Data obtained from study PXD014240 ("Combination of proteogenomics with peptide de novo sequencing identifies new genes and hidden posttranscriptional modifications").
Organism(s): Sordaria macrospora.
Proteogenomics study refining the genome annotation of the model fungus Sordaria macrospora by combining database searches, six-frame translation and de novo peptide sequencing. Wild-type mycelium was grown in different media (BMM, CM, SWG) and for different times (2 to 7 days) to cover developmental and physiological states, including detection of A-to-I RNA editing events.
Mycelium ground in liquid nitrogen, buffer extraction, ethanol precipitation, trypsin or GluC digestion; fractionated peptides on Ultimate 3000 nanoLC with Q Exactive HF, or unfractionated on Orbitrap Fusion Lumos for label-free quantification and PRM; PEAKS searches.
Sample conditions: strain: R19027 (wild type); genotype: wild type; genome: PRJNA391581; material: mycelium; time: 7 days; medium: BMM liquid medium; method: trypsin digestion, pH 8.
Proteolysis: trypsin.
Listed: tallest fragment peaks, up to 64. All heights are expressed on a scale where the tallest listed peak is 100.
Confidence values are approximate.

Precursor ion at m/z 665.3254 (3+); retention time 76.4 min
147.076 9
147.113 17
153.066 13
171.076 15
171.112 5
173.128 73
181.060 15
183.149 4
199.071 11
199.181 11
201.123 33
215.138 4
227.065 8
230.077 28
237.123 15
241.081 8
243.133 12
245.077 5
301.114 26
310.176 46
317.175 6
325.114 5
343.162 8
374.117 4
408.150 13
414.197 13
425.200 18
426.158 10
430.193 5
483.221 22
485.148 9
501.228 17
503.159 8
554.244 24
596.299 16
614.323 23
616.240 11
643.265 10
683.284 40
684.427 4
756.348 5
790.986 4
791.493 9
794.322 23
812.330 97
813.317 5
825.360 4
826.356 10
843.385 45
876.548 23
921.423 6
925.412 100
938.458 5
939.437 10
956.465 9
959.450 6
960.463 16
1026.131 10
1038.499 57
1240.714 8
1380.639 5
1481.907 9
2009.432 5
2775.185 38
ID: TVNDAINDLLIEEEDYK
Certainty: 0.99
Also possible: none in contention
Molecular formula: C86H136N20O34
Matched intensity: 70%
From protein: Clathrin heavy chain (SMACR_05963, A0A8S8ZQY1)
Position in protein: 1470-1486
Order taken from the database: T1-V2, N3-D4, N7-D8
Matched peaks:
925.412	y7
812.330	y6
173.128	a2
1038.499	y8
310.176	y2
843.385	b8
683.284	y5
201.123	b2
230.077	internal ND
301.114	internal NDA
554.244	y4
794.322	y6-18
483.221	b5-18
425.200	y3
501.228	b5
147.113	y1
596.299	b6-18
414.197	internal NDAI
243.133	internal IE
939.437	b9-17
826.356	b8-17
147.076	y2-17^2
956.465	b9
227.065	internal ED-18
503.159	internal EEED
343.162	internal IND
938.458	b9-18
245.077	internal ED
430.193	b4
1380.639	y11
215.138	internal IE-28
374.117	internal EED